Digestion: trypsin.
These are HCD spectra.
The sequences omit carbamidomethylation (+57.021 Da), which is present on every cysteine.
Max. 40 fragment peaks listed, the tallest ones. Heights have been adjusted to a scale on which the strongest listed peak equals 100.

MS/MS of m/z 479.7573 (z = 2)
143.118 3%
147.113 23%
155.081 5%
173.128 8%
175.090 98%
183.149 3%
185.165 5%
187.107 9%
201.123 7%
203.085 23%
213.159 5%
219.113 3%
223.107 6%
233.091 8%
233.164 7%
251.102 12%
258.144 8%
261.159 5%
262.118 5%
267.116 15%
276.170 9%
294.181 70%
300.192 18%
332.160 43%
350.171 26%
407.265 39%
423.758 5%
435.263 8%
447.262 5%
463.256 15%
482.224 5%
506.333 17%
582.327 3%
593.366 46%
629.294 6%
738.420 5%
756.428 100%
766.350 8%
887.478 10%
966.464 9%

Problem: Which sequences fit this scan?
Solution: AMYSVLFK
Estimated confidence: very high, 99%

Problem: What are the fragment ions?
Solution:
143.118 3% unknown
147.113 23% y1
155.081 5% unknown
173.128 8% unknown
175.090 98% a2
183.149 3% unknown
185.165 5% int. VL-CO
187.107 9% int. SV
201.123 7% unknown
203.085 23% b2
213.159 5% int. VL
219.113 3% unknown
223.107 6% int. YS-CO
233.091 8% int. YS-H2O
233.164 7% int. LF-CO
251.102 12% int. YS
258.144 8% unknown
261.159 5% int. LF
262.118 5% unknown
267.116 15% unknown
276.170 9% y2-H2O
294.181 70% y2
300.192 18% int. SVL
332.160 43% int. YSV-H2O
350.171 26% int. YSV
407.265 39% y3
423.758 5% unknown
435.263 8% unknown
447.262 5% int. SVLF
463.256 15% int. YSVL
482.224 5% unknown
506.333 17% y4
582.327 3% unknown
593.366 46% y5
629.294 6% unknown
738.420 5% y6-H2O
756.428 100% y6
766.350 8% unknown
887.478 10% unknown
966.464 9% unknown
Further peaks fit a co-eluting peptide: ISGLVTVHFGYDK, charge 3, m/z 479.26; its peaks: b2 201.123, b3 258.144, y4 482.224, y5 629.294, y6 766.350, y8 966.464